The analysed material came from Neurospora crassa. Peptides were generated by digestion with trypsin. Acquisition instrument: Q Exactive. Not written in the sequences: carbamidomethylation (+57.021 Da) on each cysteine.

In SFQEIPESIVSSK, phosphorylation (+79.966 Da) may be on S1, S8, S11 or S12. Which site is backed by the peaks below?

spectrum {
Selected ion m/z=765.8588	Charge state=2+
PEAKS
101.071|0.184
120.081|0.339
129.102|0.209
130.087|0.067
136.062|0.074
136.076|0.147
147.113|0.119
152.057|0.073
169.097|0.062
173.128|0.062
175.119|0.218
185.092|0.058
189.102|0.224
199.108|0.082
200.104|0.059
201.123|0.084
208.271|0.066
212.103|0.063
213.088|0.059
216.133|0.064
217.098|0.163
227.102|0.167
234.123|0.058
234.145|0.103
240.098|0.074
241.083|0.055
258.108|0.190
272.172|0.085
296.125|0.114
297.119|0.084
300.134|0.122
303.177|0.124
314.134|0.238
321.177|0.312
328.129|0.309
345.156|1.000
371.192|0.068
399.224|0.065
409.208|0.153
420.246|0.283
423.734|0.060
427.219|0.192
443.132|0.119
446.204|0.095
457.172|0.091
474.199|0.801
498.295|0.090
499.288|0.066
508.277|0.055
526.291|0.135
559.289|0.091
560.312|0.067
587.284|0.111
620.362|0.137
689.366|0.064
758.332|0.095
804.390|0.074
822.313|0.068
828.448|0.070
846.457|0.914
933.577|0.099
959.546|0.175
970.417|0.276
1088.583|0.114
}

There is a fit between y6 at 620.362, y8 at 846.457 and y9 at 959.546 and S1, and none between y6 at 620.362, y8 at 846.457 and y9 at 959.546 and S8. S1, not S11, is consistent with y3 at 321.177, y4 at 420.246 and y8 at 846.457. Ion(s) y3 at 321.177, y4 at 420.246 and y8 at 846.457: match for S1, no match for S12. The site turns out to be S1: S[Phospho]FQEIPESIVSSK.

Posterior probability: 99%
Labelled peaks:
- y1, 147.113
- y2, 234.145
- y3, 321.177
- y4, 420.246
- y6, 620.362
- y8, 846.457
- y8++, 423.734
- y9, 959.546
- y10, 1088.583
- b3, 443.132
- y1-H2O, 129.102
- y1-NH3, 130.087
- y2-H2O, 216.133
- y8-H2O, 828.448
- b2-H3PO4, 217.098
- b3-H3PO4, 345.156
- b4-H3PO4, 474.199
- b5-H3PO4, 587.284
- internal-SI-CO, 173.128
- internal-PE-CO, 199.108
- internal-SI, 201.123
- internal-PE, 227.102
- internal-QE-H2O, 240.098
- internal-QE, 258.108
- internal-PES-H2O, 296.125
- internal-PES, 314.134
- internal-QEI, 371.192
- internal-IPES, 427.219
- internal-PESIV, 526.291
- immonium Q, 101.071
- immonium F, 120.081